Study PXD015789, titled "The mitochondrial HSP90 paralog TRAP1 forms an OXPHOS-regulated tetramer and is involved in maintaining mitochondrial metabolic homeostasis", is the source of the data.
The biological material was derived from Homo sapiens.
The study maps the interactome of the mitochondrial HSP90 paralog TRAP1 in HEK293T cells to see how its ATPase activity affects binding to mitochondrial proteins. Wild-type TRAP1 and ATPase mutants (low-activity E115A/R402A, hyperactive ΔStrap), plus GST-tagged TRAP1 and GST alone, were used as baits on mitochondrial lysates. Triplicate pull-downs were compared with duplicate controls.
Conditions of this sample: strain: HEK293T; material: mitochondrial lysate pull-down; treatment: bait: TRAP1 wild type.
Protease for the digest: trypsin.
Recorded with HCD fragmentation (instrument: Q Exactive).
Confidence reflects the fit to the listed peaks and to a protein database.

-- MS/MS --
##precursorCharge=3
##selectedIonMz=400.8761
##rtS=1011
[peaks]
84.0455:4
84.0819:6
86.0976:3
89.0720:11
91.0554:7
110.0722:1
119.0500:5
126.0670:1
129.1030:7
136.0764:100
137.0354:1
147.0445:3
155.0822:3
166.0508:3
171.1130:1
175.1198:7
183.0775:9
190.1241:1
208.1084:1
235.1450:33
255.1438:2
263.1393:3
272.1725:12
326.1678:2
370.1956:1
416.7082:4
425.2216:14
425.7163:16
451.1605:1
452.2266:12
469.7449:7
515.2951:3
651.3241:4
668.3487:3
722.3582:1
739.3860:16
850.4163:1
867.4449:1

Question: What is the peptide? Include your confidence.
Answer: YVAQAH[Oxidation]DKPR [0.90]

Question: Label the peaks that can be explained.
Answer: 136.0764 = imm(Y) | 235.1450 = a2 | 739.3860 = y6 | 425.7163 = y7-17(2+) | 425.2216 = y7-18(2+) | 272.1725 = y2 | 175.1198 = y1 | 469.7449 = y8(2+) | 84.0819 = imm(K-17) | 651.3241 = y5-17 | 84.0455 = imm(Q-17) | 515.2951 = y4 | 668.3487 = y5 | 263.1393 = b2 | 255.1438 = y2-17 | 326.1678 = y5-17(2+) | 370.1956 = y6(2+) | 867.4449 = y7 | 850.4163 = y7-17 | 171.1130 = internal VA | 110.0722 = imm(H) | 722.3582 = y6-17

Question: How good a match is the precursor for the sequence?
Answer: Theoretical m/z = 400.8755, thus error = +1.5 ppm.

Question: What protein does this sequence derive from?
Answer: Heat shock protein 75 kDa, mitochondrial (TRAP1, Q12931), residues 317 to 326.

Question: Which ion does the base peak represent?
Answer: The peak at m/z 136.0764 is imm(Y): the immonium ion of tyrosine.